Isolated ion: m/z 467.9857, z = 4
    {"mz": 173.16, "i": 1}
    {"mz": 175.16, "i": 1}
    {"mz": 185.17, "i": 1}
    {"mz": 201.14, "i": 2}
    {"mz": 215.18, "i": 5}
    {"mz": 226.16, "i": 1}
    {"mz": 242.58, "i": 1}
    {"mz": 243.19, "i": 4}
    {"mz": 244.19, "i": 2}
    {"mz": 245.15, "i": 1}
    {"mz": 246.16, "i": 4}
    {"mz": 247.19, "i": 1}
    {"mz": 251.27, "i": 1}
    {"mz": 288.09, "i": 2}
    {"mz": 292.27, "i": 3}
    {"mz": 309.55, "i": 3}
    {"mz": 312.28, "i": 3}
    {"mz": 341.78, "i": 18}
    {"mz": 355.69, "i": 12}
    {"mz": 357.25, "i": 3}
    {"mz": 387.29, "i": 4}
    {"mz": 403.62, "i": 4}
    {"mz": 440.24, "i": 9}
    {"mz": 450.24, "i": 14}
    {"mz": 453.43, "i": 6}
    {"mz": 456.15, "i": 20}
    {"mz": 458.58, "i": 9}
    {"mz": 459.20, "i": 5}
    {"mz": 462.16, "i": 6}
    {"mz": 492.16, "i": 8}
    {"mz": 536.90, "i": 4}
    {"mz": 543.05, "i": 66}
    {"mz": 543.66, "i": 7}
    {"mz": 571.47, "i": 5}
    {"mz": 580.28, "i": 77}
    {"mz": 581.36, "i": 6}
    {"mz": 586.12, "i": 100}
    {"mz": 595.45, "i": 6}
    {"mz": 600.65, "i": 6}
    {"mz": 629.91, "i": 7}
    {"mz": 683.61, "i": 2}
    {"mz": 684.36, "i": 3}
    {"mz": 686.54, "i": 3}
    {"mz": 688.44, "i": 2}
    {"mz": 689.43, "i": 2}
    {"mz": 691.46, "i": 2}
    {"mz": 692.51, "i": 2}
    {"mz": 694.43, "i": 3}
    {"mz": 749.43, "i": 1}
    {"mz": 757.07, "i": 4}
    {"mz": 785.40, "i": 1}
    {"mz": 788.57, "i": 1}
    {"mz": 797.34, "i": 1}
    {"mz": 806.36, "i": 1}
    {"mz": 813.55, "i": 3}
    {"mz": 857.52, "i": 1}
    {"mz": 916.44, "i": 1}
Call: AVAENQPFLIEAM(+15.99)TYR
Conf.: 70%
Alternatives: NQEKPSNSESSLGAKHR 10%; another sequence or form 20%
The fragments do not clearly separate these candidates.
Fragment ions under the best match: 355.69 [b7 2+], 450.24 [y7 2+], 580.28 [y9 2+], 586.12 [y4]

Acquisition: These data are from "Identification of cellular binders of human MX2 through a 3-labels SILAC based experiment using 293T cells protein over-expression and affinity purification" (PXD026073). Sample from Homo sapiens. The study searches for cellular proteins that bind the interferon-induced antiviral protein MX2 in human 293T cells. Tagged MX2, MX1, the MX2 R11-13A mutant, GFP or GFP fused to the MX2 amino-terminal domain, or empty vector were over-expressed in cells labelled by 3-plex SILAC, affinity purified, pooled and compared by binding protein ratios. Conditions of this sample: strain: 293T; material: cell lysate; extract: streptavidin affinity purification. Digested with trypsin. Acquisition was done on LTQ Orbitrap Velos. Fragments were measured at unit resolution, so match them within 0.5 m/z.